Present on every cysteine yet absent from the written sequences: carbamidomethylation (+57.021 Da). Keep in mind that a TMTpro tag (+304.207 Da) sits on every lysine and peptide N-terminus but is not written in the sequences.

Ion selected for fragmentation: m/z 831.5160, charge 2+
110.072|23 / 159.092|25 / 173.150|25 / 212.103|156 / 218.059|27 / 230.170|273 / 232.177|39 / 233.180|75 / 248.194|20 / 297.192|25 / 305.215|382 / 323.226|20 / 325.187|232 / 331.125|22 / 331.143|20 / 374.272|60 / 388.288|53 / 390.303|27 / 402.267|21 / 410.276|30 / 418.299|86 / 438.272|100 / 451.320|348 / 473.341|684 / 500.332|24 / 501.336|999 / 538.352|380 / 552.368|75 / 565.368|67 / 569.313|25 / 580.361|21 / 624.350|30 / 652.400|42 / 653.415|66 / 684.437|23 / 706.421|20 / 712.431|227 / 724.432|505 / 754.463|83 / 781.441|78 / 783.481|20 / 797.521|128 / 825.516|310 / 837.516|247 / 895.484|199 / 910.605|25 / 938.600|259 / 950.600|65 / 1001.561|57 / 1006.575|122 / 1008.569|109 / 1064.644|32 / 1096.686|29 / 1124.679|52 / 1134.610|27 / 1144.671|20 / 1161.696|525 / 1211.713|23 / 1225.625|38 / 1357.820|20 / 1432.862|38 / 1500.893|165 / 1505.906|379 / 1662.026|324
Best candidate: PVPNIIWSK
Assignment confidence: secure, 99%
Modified residues: only the fixed ones
Elemental formula: C67[13C]14H130N14[15N]4O18
Theoretical neutral mass: 1661.0162 Da
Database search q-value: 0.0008
From protein: Titin (TTN, A0A9F5I8Y1)
Species: Python bivittatus
Order not shown by the fragments: none
Ion assignments:
501.34,b2+
473.34,a2+
1161.70,y7+
724.43,y3+
305.22,tag ion
538.35,y2+
451.32,y1+
1662.03,precursor+
825.52,b5+
938.60,b6+
837.52,y4+
325.19,int PNI
712.43,b4+
212.10,int PN
797.52,a5+
438.27,int PNII
950.60,y5+
374.27,a1+
1124.68,b7+
1064.64,y6+
624.35,int PNIIW
1096.69,a7+
159.09,W immonium
910.61,a6+
1211.71,b8+
684.44,a4+
402.27,b1+
1144.67,y7-NH3+
706.42,y3-H2O+

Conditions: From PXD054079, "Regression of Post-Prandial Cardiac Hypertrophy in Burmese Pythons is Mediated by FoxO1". Origin (species): Python bivittatus. Sample details: material: heart ventricle tissue; mixed: pooled feeding timepoints (TMT multiplex). The proteins had been digested by trypsin. The spectra were recorded on Q Exactive HF-X. Where isotope peaks gave a fragment's charge, it was converted to its singly charged m/z.